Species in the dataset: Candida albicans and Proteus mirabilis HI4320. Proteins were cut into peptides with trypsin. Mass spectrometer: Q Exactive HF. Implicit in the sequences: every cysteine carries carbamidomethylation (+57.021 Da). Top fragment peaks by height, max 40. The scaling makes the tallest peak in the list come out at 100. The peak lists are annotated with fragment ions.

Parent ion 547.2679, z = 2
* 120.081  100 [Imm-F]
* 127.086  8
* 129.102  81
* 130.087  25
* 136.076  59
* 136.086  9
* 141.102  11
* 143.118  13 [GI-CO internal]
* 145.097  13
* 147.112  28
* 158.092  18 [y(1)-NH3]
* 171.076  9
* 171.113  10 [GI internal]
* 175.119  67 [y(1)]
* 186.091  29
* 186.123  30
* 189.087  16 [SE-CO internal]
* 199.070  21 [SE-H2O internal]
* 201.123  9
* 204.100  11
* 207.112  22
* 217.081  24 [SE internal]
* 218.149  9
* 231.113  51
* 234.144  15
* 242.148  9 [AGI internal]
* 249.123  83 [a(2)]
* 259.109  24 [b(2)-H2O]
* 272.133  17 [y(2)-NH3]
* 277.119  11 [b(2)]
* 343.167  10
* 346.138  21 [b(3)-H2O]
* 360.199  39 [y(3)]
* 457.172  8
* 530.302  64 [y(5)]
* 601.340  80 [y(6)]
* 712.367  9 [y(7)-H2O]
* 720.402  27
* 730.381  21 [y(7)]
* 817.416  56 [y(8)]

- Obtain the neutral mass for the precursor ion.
  Neutral mass = 2 × (m/z − 1.00728) = 1092.521 Da.

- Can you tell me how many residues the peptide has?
  Number of residues: 10.

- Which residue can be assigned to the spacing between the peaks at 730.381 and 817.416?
  The gap equals 87.035 and corresponds to serine (S), which has a residue mass of 87.032.

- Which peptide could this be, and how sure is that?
  EFSEAGIANR
Match probability: 99%

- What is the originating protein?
  Phosphofructokinase (fruK, B4F1M5, Proteus mirabilis), residues 73 to 82.

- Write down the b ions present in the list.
  b2.

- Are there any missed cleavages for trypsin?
  None.